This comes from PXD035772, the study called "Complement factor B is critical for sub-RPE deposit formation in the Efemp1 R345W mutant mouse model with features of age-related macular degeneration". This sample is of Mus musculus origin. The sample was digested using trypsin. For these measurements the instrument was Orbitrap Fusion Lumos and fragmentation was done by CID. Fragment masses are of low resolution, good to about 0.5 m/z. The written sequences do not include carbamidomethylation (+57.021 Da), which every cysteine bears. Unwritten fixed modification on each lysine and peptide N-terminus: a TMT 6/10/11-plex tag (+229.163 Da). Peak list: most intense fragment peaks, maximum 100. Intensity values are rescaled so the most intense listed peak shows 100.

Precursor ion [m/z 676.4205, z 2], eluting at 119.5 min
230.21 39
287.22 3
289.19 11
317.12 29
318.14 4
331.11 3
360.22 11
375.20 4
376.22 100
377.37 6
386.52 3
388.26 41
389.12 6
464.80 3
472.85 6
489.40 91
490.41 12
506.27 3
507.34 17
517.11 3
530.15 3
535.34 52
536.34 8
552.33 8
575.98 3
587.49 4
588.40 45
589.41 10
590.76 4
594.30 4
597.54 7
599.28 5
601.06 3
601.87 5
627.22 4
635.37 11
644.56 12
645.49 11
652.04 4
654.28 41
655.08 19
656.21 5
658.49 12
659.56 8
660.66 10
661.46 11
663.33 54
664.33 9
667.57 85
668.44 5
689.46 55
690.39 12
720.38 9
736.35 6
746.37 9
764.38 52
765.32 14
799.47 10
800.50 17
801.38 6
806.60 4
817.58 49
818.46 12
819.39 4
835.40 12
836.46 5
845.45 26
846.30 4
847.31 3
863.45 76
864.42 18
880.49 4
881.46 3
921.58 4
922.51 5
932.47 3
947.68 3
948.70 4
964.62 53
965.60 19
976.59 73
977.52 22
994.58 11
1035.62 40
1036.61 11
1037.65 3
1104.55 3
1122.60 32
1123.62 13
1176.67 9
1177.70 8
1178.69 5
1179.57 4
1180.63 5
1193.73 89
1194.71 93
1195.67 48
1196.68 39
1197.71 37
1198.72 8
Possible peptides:
1. SAFQTVIK (very high)
Mods: only the fixed ones
Molecular formula: C57[13C]8H108N12[15N]2O16
Monoisotopic mass: 1350.8277 Da
Intensity explained: 62%
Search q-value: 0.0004
From protein: Laminin subunit alpha-3 (Lama3, Q61789)
Organism: Mus musculus
Stretches of unproven order: none
Assignments:
  289.19 a1
  317.12 b1
  360.22 a2
  376.22 y1
  377.37 y1 isotope
  388.26 b2
  389.12 b2 isotope
  489.40 y2
  490.41 y2 isotope
  507.34 a3
  535.34 b3
  536.34 b3 isotope
  588.40 y3
  589.41 y3 isotope
  635.37 a4
  663.33 b4
  664.33 b4 isotope
  667.57 prec-H2O(2+)
  689.46 y4
  690.39 y4 isotope
  746.37 b5-H2O
  764.38 b5
  765.32 b5 isotope
  799.47 y5-H2O
  800.50 y5-NH3
  801.38 y5-NH3 isotope
  817.58 y5
  818.46 y5 isotope
  845.45 b6-H2O
  846.30 b6-H2O isotope
  863.45 b6
  864.42 b6 isotope
  964.62 y6
  965.60 y6 isotope
  976.59 b7
  977.52 b7 isotope
  1035.62 y7
  1036.61 y7 isotope